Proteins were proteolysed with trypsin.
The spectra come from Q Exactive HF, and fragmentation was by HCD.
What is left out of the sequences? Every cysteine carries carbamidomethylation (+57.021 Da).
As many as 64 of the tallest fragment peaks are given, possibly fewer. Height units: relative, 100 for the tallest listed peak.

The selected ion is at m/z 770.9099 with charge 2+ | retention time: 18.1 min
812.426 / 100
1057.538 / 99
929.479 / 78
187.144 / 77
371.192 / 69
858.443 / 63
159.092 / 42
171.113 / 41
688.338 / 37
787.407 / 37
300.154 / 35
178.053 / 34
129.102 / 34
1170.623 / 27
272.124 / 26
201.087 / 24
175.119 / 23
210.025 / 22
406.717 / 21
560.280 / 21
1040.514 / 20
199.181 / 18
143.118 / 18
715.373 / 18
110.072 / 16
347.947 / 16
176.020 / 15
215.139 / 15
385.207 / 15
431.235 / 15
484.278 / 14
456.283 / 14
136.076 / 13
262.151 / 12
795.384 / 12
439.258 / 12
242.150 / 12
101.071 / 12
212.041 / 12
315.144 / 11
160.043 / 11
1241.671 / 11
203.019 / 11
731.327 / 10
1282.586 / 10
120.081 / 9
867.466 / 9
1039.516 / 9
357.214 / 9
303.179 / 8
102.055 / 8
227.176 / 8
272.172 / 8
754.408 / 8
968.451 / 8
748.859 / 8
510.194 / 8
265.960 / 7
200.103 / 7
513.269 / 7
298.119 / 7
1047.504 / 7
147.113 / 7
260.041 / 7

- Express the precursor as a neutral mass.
  Take the m/z, subtract 1.00728, multiply what remains by 2, and you get 1539.805 Da.

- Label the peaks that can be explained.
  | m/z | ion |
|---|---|
| 175.119 | y1 |
| 303.179 | y2 |
| 431.235 | y3 |
| 560.280 | y4 |
| 688.338 | y5 |
| 787.407 | y6 |
| 858.443 | y7 |
| 929.479 | y8 |
| 1057.538 | y9 |
| 1170.623 | y10 |
| 1241.671 | y11 |
| 171.113 | b2 |
| 300.154 | b3 |
| 371.192 | b4 |
| 484.278 | b5 |
| 754.408 | b8 |
| 1040.514 | y9-NH3 |
| 143.118 | a2 |
| 456.283 | a5 |
| 200.103 | QA internal |
| 201.087 | AE internal |
| 242.150 | IQ internal |
| 272.124 | AEA internal |
| 385.207 | AEAI internal |
| 101.071 | imm. Q |
| 102.055 | imm. E |

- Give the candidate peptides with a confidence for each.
  VAEAIQAAVQEQQR (confidence 0.99)

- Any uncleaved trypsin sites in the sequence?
  Missed cleavages: none.

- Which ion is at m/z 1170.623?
  The peak at m/z 1170.623 is assigned to y10, which represents the last 10 residues (IQAAVQEQQR), charge 1+.